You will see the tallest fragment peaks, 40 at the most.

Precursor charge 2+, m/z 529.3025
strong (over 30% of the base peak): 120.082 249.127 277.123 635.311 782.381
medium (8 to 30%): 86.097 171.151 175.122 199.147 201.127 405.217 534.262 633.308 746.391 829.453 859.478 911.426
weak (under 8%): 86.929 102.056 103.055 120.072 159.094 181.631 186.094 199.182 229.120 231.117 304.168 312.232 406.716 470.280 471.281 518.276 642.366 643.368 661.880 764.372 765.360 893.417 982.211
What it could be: {"VVLIDANTGR": "firm"}
Chemical formula: C45H80N14O15; Stretches of unproven order: A6-G9
Fragment matches:
* 859.478 = y8
* 633.308 = y6
* 199.147 = b2
* 746.391 = y7
* 171.151 = a2
* 86.097 = immonium L/I
* 175.122 = y1
* 518.276 = y5
* 312.232 = b3

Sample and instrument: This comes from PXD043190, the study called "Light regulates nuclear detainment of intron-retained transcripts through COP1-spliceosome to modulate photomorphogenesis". Sampled organism(s): Arabidopsis thaliana. Enzyme used for proteolysis: trypsin. Recorded with HCD fragmentation (instrument: Orbitrap Fusion).